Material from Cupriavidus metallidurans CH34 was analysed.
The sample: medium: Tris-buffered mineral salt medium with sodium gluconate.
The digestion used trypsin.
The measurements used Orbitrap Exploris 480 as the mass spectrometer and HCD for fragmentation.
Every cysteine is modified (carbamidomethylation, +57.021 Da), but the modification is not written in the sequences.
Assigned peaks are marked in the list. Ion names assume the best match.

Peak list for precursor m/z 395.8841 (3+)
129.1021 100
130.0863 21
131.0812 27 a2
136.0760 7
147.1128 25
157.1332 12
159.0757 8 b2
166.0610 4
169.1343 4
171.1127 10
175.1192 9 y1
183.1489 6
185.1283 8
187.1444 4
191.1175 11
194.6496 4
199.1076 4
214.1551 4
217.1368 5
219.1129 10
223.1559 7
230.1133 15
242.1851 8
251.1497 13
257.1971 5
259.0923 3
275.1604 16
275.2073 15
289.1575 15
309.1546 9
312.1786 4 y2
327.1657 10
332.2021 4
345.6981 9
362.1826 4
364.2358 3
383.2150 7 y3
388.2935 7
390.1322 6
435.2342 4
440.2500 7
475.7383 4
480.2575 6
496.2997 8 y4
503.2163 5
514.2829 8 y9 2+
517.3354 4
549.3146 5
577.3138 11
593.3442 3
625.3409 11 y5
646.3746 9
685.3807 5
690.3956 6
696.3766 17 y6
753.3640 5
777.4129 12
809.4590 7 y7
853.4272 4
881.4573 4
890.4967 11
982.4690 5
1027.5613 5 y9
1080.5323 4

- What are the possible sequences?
  SAFALAELAHR
Chance of being right: 99%

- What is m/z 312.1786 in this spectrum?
  The peak at m/z 312.1786 belongs to y2, i.e. the last 2 residues (HR), charge 1+.